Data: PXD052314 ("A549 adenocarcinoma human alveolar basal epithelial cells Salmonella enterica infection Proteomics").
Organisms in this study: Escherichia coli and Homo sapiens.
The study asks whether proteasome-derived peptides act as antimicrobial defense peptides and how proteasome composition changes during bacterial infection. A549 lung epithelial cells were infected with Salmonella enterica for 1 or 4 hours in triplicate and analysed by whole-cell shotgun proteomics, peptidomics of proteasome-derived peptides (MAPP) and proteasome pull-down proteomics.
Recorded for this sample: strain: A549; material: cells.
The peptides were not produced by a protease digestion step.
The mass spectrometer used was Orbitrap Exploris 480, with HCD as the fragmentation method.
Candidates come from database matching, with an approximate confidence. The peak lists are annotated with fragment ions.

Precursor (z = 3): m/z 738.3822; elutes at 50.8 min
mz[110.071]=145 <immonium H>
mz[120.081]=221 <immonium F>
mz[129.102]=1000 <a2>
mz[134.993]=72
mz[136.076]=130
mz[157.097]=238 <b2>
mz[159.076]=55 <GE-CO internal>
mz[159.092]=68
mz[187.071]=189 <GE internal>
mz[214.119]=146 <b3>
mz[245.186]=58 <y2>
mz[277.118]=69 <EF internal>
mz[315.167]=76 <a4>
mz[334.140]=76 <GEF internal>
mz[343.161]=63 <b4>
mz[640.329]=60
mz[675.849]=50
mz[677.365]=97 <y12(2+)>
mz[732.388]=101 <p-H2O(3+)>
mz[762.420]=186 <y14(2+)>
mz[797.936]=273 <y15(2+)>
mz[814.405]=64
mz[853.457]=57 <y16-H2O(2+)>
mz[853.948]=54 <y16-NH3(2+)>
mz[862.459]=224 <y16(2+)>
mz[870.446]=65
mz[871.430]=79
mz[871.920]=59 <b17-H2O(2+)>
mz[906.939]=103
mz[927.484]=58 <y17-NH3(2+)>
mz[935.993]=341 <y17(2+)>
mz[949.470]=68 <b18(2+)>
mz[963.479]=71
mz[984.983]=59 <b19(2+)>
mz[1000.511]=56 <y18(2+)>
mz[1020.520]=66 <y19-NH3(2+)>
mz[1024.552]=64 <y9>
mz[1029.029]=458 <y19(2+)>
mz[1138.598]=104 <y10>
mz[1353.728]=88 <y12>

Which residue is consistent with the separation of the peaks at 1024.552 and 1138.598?
Peak-to-peak difference 114.046; matches asparagine (N), residue mass 114.043.

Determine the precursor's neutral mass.
The value is 2212.125 Da, the product of (m/z − 1.00728) and 3.

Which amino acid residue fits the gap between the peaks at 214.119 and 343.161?
The gap is 129.042, which matches glutamate (E), residue mass 129.043.

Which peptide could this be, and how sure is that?
GVGEFEAGISKNGQTREHALL
Est. probability: 99%

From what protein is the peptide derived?
Elongation factor 1-alpha 1 (EEF1A1, P68104, Homo sapiens), residues 119 to 139; it is shared, with other genes numbering 2.

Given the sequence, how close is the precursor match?
Theory gives m/z 738.3818; the error is then +0.5 ppm.

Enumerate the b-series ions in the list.
b2, b3, b4, b18 and b19.

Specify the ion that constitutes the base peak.
The signal at m/z 129.102 corresponds to a2, namely the first 2 residues (GV), charge 1+, minus CO.